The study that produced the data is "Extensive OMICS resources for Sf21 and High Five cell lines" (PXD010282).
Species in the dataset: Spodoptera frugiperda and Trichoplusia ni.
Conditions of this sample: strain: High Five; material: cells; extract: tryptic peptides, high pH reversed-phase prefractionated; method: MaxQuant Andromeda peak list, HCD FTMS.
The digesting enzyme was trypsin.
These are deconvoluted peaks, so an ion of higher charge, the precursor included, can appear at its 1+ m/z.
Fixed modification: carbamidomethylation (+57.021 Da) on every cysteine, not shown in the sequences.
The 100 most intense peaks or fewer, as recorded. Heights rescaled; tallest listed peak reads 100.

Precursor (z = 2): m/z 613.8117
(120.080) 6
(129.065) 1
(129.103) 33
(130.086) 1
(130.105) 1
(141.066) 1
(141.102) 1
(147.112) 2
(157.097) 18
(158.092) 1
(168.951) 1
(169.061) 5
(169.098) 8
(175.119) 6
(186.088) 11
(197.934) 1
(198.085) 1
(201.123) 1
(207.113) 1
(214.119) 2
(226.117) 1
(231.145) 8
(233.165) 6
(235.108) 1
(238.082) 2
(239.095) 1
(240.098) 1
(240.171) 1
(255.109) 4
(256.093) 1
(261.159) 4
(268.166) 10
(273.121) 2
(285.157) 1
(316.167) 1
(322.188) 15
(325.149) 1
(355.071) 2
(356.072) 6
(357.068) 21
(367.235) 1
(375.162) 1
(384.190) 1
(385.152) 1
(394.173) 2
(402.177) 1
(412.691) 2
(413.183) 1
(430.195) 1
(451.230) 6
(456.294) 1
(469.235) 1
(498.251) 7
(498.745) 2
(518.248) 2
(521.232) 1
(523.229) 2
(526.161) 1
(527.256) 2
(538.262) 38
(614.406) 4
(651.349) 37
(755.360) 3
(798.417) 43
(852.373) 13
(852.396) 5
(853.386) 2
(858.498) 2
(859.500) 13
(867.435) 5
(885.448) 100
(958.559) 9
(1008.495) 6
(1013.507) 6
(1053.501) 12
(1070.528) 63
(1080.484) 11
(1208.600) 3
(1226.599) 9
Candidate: GVGQSFLSEFR (confidence 99%)
Theoretical neutral mass: 1225.6091 Da | Precursor error: -0.2 ppm | Bond coverage: 9 of 10 | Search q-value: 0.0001
Fragment annotation:
175.119  y1
322.188  y2
451.230  y3
538.262  y4
651.349  y5
798.417  y6
885.448  y7
1013.507  y8
1070.528  y9
157.097  b2
214.119  b3
158.092  y1-NH3
521.232  y4-NH3
867.435  y7-H2O
498.251  y8-H2O++
498.745  y8-NH3++
1053.501  y9-NH3
527.256  y9-NH3++
325.149  b4-NH3
129.103  a2
186.088  int. GQ
201.123  int. LS
207.113  int. SF-CO
233.165  int. FL-CO
235.108  int. SF
255.109  int. GQS-H2O
261.159  int. FL
273.121  int. GQS
285.157  int. VGQ
120.080  imm. F
130.105  a2 iso1